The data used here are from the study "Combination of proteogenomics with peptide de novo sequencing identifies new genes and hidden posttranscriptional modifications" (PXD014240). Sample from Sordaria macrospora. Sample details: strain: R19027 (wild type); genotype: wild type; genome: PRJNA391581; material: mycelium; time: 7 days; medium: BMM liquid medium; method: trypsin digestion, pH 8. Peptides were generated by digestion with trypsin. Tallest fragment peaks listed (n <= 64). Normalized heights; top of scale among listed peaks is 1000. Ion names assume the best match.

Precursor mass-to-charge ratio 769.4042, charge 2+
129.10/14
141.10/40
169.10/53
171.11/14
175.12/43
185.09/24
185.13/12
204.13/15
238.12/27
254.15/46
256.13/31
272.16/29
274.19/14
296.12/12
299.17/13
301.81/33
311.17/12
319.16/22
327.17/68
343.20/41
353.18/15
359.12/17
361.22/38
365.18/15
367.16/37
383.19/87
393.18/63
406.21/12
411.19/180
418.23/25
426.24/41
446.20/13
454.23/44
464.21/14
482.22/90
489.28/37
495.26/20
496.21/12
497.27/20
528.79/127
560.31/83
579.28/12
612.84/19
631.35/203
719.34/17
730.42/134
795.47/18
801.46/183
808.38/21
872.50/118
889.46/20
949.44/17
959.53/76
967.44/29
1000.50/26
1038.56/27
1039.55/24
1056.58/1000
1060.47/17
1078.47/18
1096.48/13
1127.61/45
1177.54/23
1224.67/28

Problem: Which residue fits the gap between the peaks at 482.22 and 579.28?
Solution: A gap of 97.06 fits proline (P), residue mass 97.05.

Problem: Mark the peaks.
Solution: 141.10 (PA-CO internal); 169.10 (PA internal); 171.11 (AV internal); 175.12 (y1); 185.09 (a2); 238.12 (APS-H2O internal); 256.13 (APS internal); 274.19 (y2); 296.12 (b3-H2O); 327.17 (APSA internal); 353.18 (PAPS internal); 361.22 (y3); 383.19 (a4); 393.18 (b4-H2O); 411.19 (b4); 426.24 (PSAAV internal); 454.23 (a5); 464.21 (b5-H2O); 482.22 (b5); 489.28 (y4); 495.26 (PAPSAA internal); 497.27 (PSAAVA internal); 528.79 (y11++); 560.31 (y5); 579.28 (b6); 612.84 (y13++); 631.35 (y6); 719.34 (b8-H2O); 730.42 (y7); 801.46 (y8); 808.38 (b9); 872.50 (y9); 959.53 (y10); 1038.56 (y11-H2O); 1039.55 (y11-NH3); 1056.58 (y11); 1127.61 (y12); 1224.67 (y13)

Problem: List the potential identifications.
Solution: (pyro)-QTTPAPSAAVAAQSVR
Reliability: secure, 99%
Alternatives: none close

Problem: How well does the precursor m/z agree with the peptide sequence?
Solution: With a calculated m/z of 769.4021, the error comes to +2.7 ppm.

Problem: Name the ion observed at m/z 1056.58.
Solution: It is y11 at m/z 1056.58: the last 11 residues (PSAAVAAQSVR), charge 1+.